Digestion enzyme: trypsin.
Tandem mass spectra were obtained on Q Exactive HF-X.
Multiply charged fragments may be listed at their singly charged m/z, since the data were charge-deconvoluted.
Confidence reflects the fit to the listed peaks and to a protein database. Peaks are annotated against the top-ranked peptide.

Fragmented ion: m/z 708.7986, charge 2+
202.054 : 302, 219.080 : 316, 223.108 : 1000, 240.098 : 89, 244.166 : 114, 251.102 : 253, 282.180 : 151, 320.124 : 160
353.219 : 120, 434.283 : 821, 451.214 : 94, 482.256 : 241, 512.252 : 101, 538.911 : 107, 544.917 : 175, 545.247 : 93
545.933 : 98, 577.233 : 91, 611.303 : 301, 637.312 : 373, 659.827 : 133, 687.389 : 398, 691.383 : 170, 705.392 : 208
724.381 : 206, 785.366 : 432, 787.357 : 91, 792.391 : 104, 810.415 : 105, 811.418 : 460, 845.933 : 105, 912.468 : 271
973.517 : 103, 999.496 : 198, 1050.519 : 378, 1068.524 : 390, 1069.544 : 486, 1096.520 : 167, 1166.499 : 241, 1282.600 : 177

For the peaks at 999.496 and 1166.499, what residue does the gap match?
The separation is 167.003, consistent with serine (S) with phosphorylation at residue mass 166.998.

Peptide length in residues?
Length: 12 residues.

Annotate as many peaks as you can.
y2 (282.180), y3 (353.219), y4 (482.256), y5 (611.303), y6 (724.381), y7 (811.418), y8 (912.468), y9 (999.496), y10 (1166.499), b2 (251.102), y10-98 (1068.524), b3-98 (320.124), a2 (223.108), y10-98 isotope (1069.544)

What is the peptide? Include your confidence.
SYS[Phospho]STSIEEAMK[Label:2H(4)] (high)

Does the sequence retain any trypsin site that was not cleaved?
No, none.

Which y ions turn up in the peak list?
y2, y3, y4, y5, y6, y7, y8, y9 and y10.